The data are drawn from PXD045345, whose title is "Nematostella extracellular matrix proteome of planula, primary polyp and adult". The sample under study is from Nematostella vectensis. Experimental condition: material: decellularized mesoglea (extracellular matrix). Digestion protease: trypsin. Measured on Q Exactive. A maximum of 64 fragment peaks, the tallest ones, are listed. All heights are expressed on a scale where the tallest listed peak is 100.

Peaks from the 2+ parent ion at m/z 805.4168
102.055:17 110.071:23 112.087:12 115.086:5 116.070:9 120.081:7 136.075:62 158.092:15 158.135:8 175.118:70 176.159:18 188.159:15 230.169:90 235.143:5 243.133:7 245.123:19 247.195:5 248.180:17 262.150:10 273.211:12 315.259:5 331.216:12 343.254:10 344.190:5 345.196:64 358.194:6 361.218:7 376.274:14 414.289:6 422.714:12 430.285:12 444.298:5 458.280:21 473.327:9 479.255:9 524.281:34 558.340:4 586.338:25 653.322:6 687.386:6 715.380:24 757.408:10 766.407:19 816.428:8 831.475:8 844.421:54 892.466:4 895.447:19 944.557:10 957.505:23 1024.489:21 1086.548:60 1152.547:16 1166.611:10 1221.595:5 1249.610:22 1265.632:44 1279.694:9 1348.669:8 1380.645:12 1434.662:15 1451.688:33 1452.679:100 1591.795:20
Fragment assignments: 175.118 y1, 262.150 y2, 361.218 y3, 524.281 y4, 653.322 y5, 766.407 y6, 895.447 y7, 1024.489 y8, 1152.547 y9, 1265.632 y10, 345.196 b1, 458.280 b2, 586.338 b3, 715.380 b4, 844.421 b5, 957.505 b6, 1086.548 b7, 1249.610 b8, 1348.669 b9, 158.092 y1-NH3, 245.123 y2-NH3, 344.190 y3-NH3, 430.285 a2, 558.340 a3, 687.386 a4, 816.428 a5, 243.133 int EL, 102.055 Imm-E, 112.087 Imm-R-NH3, 136.075 Imm-Y, 230.169 tag ion
ID: (+229.16)-DLQEELEYVSR
Posterior probability: 99%
PTMs: a TMT 6/10/11-plex tag on the N-terminus | Molecular formula: C67[13C]4H113N16[15N]O25 | Precursor mass error: -0.5 ppm | Intensity explained: 64% | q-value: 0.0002 | Protein: Protein farnesyltransferase/geranylgeranyltransferase type-1 subunit alpha (NEMVEDRAFT_v1g158576, A7RH36) | Order not fixed by the main ion series: none